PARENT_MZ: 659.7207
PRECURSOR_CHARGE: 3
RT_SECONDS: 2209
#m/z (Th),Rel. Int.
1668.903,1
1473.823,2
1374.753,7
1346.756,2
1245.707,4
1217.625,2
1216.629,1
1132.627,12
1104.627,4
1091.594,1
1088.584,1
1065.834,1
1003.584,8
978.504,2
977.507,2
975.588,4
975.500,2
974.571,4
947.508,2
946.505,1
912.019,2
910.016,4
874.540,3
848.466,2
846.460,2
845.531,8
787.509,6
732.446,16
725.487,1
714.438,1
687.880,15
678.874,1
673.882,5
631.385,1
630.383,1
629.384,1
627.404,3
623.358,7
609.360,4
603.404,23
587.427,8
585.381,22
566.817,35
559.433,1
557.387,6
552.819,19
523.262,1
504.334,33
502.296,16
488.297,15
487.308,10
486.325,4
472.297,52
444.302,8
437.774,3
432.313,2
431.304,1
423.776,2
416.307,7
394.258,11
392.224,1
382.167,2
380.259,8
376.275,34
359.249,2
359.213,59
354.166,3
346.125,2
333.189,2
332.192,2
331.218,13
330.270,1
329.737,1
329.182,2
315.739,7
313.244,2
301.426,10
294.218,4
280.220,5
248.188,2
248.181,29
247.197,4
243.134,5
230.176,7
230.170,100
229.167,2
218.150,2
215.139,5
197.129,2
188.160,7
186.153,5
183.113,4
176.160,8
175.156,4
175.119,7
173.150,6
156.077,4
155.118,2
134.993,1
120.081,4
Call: [TMT6plex]-K[TMT6plex]AESEELEVQK[TMT6plex] (99%)
Modified residues: a TMT 6/10/11-plex tag on the N-terminus, a TMT 6/10/11-plex tag on K1 and a TMT 6/10/11-plex tag on K11
Calculated monoisotopic mass: 1976.1399 Da
Precursor mass error: +0.2 ppm
Backbone bonds with an ion: 10 of 10
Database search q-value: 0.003
Organism: Mus musculus
Precursor neutral mass: 1976.140 Da
Stretches of unproven order: none
Peak identities:
y1 376.275
y2 504.334
y3 603.404
y4 732.446
y5 845.531
y6 974.571
b1 587.427
b1 2+ 294.218
b2 2+ 329.737
b3 787.509
b3 2+ 394.258
b4 874.540
b4 2+ 437.774
b5 1003.584
b5 2+ 502.296
b6 1132.627
b6 2+ 566.817
b7 1245.707
b7 2+ 623.358
b8 1374.753
b8 2+ 687.880
b9 1473.823
y1-NH3 359.249
y2-H2O 486.325
y2-NH3 487.308
y4-H2O 714.438
b8-H2O 2+ 678.874
a1 559.433
a5 975.588
a6 1104.627
a8 1346.756
int(ESE) 346.125
cleaved tag 230.170

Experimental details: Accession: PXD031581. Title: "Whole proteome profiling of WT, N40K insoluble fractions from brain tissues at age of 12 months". Taxon: Mus musculus. Experimental condition: run type: fraction series; material: hippocampus; time: 12 months of age; extract: RIPA-insoluble fraction (8 M urea, 2% SDS); tmt mix: wild type and N40K transgenic; fraction: 35. Digestion of the proteins employed trypsin. The mass spectrometer used was Q Exactive HF, with HCD as the fragmentation method.